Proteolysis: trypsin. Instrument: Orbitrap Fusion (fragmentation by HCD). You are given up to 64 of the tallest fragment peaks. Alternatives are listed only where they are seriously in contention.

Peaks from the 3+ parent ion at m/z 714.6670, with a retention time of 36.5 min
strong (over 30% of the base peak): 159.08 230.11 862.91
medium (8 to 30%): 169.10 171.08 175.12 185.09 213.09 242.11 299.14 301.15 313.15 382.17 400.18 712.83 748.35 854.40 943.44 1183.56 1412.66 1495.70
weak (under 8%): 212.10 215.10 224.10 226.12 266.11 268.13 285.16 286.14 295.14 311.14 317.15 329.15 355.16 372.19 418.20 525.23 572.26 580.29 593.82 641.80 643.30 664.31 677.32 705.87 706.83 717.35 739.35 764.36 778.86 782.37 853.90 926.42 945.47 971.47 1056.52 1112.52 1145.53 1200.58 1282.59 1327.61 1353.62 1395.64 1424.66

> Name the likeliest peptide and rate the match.
1) SAASTPAGSPDGSLPEHHAAAPN | very strong

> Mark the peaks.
{"301.15": "y3", "372.19": "y4", "580.29": "y6", "717.35": "y7", "943.44": "y9", "1056.52": "y10", "1200.58": "y12", "1412.66": "y14", "706.83": "y14++", "778.86": "y16++", "862.91": "y18++", "159.08": "b2", "230.11": "b3", "317.15": "b4", "418.20": "b5", "213.09": "y2-NH3", "355.16": "y4-NH3", "926.42": "y9-NH3", "1183.56": "y12-NH3", "1395.64": "y14-NH3", "853.90": "y18-H2O++", "854.40": "y18-NH3++", "212.10": "b3-H2O", "299.14": "b4-H2O", "400.18": "b5-H2O", "169.10": "internal-PA", "185.09": "internal-SP", "224.10": "internal-GSP-H2O", "226.12": "internal-PAG", "242.11": "internal-GSP", "268.13": "internal-STP-H2O", "286.14": "internal-STP", "313.15": "internal-PAGS", "525.23": "internal-PAGSPD", "572.26": "internal-PEHHA", "643.30": "internal-PEHHAA"}

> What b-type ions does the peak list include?
b2, b3, b4 and b5.

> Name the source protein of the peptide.
Forkhead box protein C2 (FOXC2, Q99958), residues 243 to 265.

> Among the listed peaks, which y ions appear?
y3, y4, y6, y7, y9, y10, y12, y14, y16 and y18.

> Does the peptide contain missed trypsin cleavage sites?
Zero.